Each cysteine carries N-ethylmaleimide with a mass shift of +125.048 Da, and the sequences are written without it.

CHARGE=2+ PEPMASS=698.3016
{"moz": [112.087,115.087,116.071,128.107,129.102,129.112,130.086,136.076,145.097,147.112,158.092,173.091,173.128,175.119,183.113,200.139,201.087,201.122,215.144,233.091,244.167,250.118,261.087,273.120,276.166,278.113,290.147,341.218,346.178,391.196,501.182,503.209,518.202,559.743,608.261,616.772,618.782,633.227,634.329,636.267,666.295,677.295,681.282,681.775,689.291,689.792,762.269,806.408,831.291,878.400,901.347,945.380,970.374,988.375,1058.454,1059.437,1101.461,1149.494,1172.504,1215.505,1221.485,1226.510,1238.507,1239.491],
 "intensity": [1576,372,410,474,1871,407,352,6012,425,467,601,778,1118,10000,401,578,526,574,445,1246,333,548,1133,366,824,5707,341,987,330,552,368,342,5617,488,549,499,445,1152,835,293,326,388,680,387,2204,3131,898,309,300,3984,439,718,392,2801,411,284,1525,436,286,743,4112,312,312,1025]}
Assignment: YNISREDCDR
P(correct): 0.99
Elemental formula: C56H86N18O22S | Cleavages seen: 8 of 9 | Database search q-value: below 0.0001 | From protein: 3-ketoacyl-CoA thiolase, mitochondrial (Acaa2, P13437) | Residues: 172-181 | Observed mass: 1394.589 Da | Residues the ladder does not order: S4-R5
Explained peaks:
- 112.087: imm(R-17)
- 129.112: imm(R)
- 136.076: imm(Y)
- 158.092: y1-17
- 173.128: int. IS-28
- 175.119: y1
- 183.113: int. IS-18
- 201.122: int. IS
- 250.118: a2
- 261.087: b2-17
- 273.120: y2-17
- 278.113: b2
- 290.147: y2
- 391.196: b3
- 501.182: y3-17
- 503.209: y7^2
- 518.202: y3
- 559.743: y8^2
- 608.261: y9-17^2
- 616.772: y9^2
- 633.227: y4
- 634.329: b5
- 689.291: precursor-18^2
- 689.792: precursor-17^2
- 762.269: y5
- 878.400: b7
- 901.347: y6-17
- 988.375: y7-17
- 1101.461: y8-17
- 1215.505: y9-17
- 1221.485: b9

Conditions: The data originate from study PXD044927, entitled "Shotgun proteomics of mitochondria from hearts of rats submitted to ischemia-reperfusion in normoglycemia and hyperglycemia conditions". This sample is of Rattus norvegicus origin. Digest: trypsin. Measurements were performed with Q Exactive HF as the instrument.